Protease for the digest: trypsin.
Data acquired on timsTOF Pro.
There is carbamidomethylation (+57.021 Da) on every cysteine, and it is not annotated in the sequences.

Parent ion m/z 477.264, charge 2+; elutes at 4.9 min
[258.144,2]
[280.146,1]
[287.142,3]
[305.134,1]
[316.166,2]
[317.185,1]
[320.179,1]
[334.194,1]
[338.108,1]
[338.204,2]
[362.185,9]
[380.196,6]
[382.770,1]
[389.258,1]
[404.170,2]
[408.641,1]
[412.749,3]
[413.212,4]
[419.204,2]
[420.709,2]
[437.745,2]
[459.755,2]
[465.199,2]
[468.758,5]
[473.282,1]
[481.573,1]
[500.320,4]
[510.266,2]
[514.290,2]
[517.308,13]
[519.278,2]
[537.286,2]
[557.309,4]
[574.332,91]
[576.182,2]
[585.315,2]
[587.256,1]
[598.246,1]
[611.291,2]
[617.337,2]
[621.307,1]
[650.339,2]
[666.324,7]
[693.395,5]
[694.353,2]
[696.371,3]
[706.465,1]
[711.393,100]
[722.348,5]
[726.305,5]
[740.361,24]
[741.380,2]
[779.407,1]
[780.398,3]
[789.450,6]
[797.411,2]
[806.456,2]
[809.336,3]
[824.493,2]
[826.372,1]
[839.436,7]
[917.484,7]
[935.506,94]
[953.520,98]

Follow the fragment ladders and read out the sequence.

Charge 2+ and m/z 477.264 put the neutral mass of the precursor at 952.513 Da.

Series: y; read from: C-terminus; start: water plus a proton (19.018):
y(n) 389.258: +370.240 = residues left unassigned
y(n) 517.308: +128.050 = Q
y(n) 574.332: +57.024 = G
y(n) 711.393: +137.061 = H
Delta (MH+ - last y): 242.13 = tentatively E + L/I, or K + N, order unknown

Stepping through the b ions from the N-terminus, beginning from a proton (1.007):
b(n) 380.196: +379.189 = residues left unassigned
b(n) 666.324: +286.128 = residues left unassigned
b(n) 779.407: +113.083 = L/I
Remaining mass between the last b ion and MH+ - H2O: 156.10 = R

Between the cleavages of b 666.324 and y 389.258, by the precursor mass: 101.05 = T

Reading, N- to C-terminus: [242.13 Da]HGQTLR (unresolved stretches are given as masses). Read L as L or I.

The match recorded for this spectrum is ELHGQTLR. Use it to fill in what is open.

Gap 242.13 -> EL (242.127)
Calculated mass 952.509 Da; observed 952.513 Da.

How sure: firm, 99%
Annotation: 389.258 is y3 | 517.308 is y4 | 574.332 is y5 | 711.393 is y6 | 380.196 is b3 | 666.324 is b6 | 779.407 is b7 | 557.309 is y5-NH3 | 806.456 is y7-H2O | 362.185 is b3-H2O | 419.204 is b4-H2O | 953.520 is parent